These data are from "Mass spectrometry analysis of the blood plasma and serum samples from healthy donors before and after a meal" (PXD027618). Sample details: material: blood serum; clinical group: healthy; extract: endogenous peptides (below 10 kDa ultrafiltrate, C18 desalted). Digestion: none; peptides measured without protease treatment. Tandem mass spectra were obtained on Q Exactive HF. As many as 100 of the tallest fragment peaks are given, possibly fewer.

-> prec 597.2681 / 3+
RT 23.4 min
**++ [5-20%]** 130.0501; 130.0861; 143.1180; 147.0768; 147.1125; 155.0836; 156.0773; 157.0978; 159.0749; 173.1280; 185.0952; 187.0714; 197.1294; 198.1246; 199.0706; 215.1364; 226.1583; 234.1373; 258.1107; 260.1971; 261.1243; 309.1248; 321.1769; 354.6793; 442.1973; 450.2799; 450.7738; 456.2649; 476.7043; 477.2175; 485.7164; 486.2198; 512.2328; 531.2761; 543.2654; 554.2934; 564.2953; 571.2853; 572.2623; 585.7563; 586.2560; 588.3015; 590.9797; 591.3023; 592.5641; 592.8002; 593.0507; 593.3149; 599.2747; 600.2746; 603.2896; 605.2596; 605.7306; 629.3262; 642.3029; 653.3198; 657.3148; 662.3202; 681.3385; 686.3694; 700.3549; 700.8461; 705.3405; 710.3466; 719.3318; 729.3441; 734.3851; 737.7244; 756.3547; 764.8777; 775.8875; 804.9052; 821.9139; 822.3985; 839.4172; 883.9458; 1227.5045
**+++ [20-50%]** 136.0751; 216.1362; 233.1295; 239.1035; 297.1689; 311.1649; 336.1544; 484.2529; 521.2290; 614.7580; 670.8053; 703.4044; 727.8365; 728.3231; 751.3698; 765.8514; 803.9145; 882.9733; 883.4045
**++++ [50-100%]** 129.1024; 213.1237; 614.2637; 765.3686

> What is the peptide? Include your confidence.
GNHPHGPDASAEGLNPYG - confident

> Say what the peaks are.
136.0751,imm. Y
239.1035,y2
309.1248,b3
336.1544,y3
442.1973,b9(2+)
476.7043,b10-H2O(2+)
485.7164,b10(2+)
512.2328,b11-H2O(2+)
521.2290,b11(2+)
585.7563,b12(2+)
586.2560,b12(2+) M+1
600.2746,b6
605.2596,b13-H2O(2+)
614.2637,b13(2+)
670.8053,b14(2+)
727.8365,b15(2+)
1227.5045,b13